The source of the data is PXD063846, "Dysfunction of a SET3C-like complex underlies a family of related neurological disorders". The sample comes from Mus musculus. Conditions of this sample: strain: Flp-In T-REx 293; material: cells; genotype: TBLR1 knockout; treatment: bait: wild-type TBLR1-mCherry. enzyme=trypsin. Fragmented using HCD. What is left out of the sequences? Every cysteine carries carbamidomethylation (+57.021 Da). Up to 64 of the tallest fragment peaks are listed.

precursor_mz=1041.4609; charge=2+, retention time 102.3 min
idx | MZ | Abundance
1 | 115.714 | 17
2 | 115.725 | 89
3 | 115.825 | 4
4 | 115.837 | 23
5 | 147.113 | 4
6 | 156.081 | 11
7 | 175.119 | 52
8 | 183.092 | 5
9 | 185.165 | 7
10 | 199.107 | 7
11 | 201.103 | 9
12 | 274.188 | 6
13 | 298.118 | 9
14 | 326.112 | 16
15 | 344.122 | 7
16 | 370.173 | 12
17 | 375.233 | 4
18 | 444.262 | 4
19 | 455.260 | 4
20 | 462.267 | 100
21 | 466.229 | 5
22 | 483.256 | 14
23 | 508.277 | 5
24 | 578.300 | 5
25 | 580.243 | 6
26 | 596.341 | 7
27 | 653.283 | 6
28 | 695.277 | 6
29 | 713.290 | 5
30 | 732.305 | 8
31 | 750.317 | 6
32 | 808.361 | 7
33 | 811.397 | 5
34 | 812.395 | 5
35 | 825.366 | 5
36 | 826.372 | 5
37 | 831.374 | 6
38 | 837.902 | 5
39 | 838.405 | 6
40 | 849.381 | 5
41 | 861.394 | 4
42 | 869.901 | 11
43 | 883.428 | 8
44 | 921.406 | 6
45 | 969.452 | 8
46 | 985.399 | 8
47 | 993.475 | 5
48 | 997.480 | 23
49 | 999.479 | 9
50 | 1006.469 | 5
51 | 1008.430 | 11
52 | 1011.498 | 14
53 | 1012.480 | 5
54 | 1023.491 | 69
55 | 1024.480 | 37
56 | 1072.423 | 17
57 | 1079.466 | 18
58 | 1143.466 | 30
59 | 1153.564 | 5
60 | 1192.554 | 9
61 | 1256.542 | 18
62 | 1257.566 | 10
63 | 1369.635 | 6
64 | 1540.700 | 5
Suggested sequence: (ac)-WDPTGNLLASCSDDM(ox)TLK - 85%
Modifications: acetylation on the N-terminus and oxidation on M15
Molecular formula: C87H136N22O33S2
Calculated mass: 2080.9082 Da
Protein match: F-box-like/WD repeat-containing protein TBL1XR1 (Tbl1xr1, Q8BHJ5)
Protein's organism: Mus musculus
Assigned peaks:
147.113: y(1)
201.103: a(1)
326.112: b(2)-H2O
344.122: b(2)
370.173: int. PTGN
483.256: int. PTGNL
508.277: y(4)
596.341: int. PTGNLL
695.277: b(6)-H2O
713.290: b(6)
808.361: b(7)-H2O
825.366: y(7)
826.372: b(7)
837.902: y(16)-CH4SO++
838.405: y(16)-CH4SO++ isotope
861.394: y(16)-NH3++
869.901: y(16)++
985.399: y(8)
993.475: b(9)-NH3
1008.430: y(9)-CH4SO
1072.423: y(9)
1079.466: y(10)-CH4SO
1143.466: y(10)
1192.554: y(11)-CH4SO
1256.542: y(11)
1257.566: b(11)
1369.635: y(12)
1540.700: y(14)